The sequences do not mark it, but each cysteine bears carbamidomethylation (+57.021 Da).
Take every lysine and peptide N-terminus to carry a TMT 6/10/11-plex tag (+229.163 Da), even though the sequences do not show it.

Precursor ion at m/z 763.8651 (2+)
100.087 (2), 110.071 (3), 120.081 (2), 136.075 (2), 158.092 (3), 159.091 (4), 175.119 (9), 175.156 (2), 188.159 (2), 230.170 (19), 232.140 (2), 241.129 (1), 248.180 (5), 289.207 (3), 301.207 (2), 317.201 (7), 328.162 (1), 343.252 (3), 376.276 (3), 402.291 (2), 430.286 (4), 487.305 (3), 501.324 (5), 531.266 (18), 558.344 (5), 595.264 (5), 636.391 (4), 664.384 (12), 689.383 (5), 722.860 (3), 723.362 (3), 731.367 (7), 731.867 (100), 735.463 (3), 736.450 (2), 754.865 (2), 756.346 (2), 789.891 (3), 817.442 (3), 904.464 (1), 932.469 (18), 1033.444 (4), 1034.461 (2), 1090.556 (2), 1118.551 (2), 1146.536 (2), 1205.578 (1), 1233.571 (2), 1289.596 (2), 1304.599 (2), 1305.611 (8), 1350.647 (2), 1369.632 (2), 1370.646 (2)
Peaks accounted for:
175.12 → y1
595.26 → y4
317.20 → b1
430.29 → b2
487.31 → b3
558.34 → b4
689.38 → b5
817.44 → b6
932.47 → b7
1118.55 → b8
1205.58 → b9
158.09 → y1-NH3
531.27 → y4-CH4SO
1033.44 → y9-CH4SO
1146.54 → y10-CH4SO
289.21 → a1
402.29 → a2
1090.56 → a8
731.87 → precursor-CH4SO^2+
754.87 → precursor-H2O^2+
159.09 → W immonium
230.17 → tag ion
Best candidate: SLGAMQDWSM(ox)R [very strong, 99%]
Molecular formula: C61[13C]4H104N17[15N]O20S2
Mass error: -4.2 ppm
Intensity explained: 69%
Bond coverage: 10 of 10
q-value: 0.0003
Source protein: 3-methylmercaptopropionyl-CoA ligase (alkK, A0A3T1CJ63)
Residues: 2-12
Protein's organism: Qipengyuania flava
Observed mass: 1525.716 Da
Residues the ladder does not order: none

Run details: Sample origin: Qipengyuania flava. Sample conditions: strain: 21-3; genome: CP032228; material: cells; genotype: wild type; medium: 2216E marine broth in artificial seawater. For digestion, trypsin was used. Fragment spectra were generated by HCD and measured on Q Exactive Plus.